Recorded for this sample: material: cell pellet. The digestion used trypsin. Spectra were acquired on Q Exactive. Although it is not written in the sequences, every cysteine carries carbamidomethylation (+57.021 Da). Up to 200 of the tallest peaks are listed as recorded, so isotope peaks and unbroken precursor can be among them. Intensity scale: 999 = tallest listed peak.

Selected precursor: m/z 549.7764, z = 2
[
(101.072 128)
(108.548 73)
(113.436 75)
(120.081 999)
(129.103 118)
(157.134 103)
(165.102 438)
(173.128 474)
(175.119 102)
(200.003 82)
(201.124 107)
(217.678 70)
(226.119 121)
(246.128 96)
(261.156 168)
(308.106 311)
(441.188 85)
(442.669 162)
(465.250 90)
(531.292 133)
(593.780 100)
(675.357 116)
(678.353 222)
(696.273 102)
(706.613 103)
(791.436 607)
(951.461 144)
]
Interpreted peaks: 175.119 -> y1 +R; 531.292 -> y5; 678.353 -> y6 +F; 791.436 -> y7 +I; 951.461 -> y8 +C; 308.106 -> b2 +FC; 120.081 -> imm(F)
Suggested sequence: FCIFGEGIR
How sure: very high
Runners-up: none close
Formula: C50H75N13O13S | Theoretical neutral mass: 1097.5328 Da | Precursor error: +5.0 ppm | Matched intensity: 47% | Bond coverage: 5 of 8 | Protein match: Heptaprenyl diphosphate synthase component I (HMPREF9195_02204, A0AA87TFJ6) | Observed mass: 1097.538 Da | Residues whose order the peaks leave open: G5-I8